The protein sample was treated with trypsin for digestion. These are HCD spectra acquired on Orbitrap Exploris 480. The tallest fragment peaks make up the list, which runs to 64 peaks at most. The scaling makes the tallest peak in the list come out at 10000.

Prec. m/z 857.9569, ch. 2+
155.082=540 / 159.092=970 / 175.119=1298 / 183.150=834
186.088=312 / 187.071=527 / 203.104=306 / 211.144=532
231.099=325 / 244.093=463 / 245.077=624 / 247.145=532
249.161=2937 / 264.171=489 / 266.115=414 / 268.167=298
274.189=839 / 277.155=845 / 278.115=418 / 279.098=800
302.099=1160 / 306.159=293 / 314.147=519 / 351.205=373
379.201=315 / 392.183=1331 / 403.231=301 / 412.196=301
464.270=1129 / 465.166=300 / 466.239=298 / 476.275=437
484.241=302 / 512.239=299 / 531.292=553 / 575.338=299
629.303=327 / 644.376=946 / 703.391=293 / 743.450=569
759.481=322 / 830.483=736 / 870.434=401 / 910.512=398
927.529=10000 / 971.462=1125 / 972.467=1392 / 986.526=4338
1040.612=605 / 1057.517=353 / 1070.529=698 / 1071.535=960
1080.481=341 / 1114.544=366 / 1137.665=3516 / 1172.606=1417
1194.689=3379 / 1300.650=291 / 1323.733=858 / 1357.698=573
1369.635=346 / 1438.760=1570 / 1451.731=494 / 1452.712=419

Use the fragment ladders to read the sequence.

The precursor appears at m/z 857.9569 with charge 2+; its neutral mass is 1713.899 Da.

Take water plus a proton (19.018) as the start and read the y series from the C-terminus:
y1 175.119: +156.101 = R
y2 274.189: +99.070 = V
y3 403.231: +129.042 = E
y4 531.292: +128.061 = Q
y5 644.376: +113.084 = L/I
y6 743.450: +99.074 = V
y7 830.483: +87.033 = S
y8 927.529: +97.046 = P
y9 1040.612: +113.083 = L/I
y10 1137.665: +97.053 = P
y11 1194.689: +57.024 = G
y12 1323.733: +129.044 = E
y13 1438.760: +115.027 = D
Last y ion to whole peptide (MH+): 276.15 = possibly L/I + Y (order not shown)

b series, N-terminal end first, starting from the mass of a proton (1.007):
b2 277.155: +276.148 = possibly L/I + Y (order not shown)
b3 392.183: +115.028 = D
b 972.467: +580.284 = a gap of unknown composition
b 1071.535: +99.068 = V

Combined: [276.148 Da]DEGPLPSVLQEVR. These steps give only the mass of each gap. Leu and Ile weigh the same, so both are written L.

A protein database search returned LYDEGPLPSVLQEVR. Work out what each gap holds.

- LY: calculated 276.147, observed 276.148
Total: 1713.894 Da calculated, 1713.899 Da from the precursor.

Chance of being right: 0.99
Peaks accounted for:
internal GP 155.082
y1 175.119
internal PL-CO 183.150
internal EG 187.071
internal PL 211.144
internal DE 245.077
a2 249.161
internal GPL 268.167
y2 274.189
b2 277.155
internal YD 279.098
internal DEG 302.099
b3 392.183
y3 403.231
y8++ 464.270
internal YDEG 465.166
y4 531.292
y5 644.376
y6 743.450
y7 830.483
y8-NH3 910.512
y8 927.529
b9 972.467
y9 1040.612
b10 1071.535
y10 1137.665
y11 1194.689
y12 1323.733
y13 1438.760